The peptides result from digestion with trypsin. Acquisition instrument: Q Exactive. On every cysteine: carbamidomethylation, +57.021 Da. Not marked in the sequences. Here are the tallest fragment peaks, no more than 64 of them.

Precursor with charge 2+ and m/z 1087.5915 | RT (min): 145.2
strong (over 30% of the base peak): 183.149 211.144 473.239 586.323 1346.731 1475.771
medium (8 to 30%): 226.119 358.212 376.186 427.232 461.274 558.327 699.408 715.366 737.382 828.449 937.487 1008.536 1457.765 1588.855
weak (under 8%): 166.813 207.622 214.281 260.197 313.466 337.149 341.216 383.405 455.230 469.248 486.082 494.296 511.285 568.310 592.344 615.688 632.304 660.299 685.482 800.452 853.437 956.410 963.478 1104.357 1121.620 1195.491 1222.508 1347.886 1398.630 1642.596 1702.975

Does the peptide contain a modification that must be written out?
The answer is no.

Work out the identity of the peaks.
y2 at 260.197 | y4 at 494.296 | y6 at 737.382 | y9 at 1008.536 | y10 at 1121.620 | y12 at 1346.731 | y13 at 1475.771 | y14 at 1588.855 | b2 at 211.144 | b3 at 358.212 | b4 at 473.239 | b5 at 586.323 | b6 at 699.408 | b7 at 828.449 | y13-H2O at 1457.765 | b4-H2O at 455.230 | b5-H2O at 568.310 | a2 at 183.149 | a5 at 558.327 | a7 at 800.452 | internal-PQ at 226.119 | internal-LFD at 376.186 | internal-PQLAT at 511.285

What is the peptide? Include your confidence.
- PLFDIIEPQLATVNEYALK - almost certain, 99%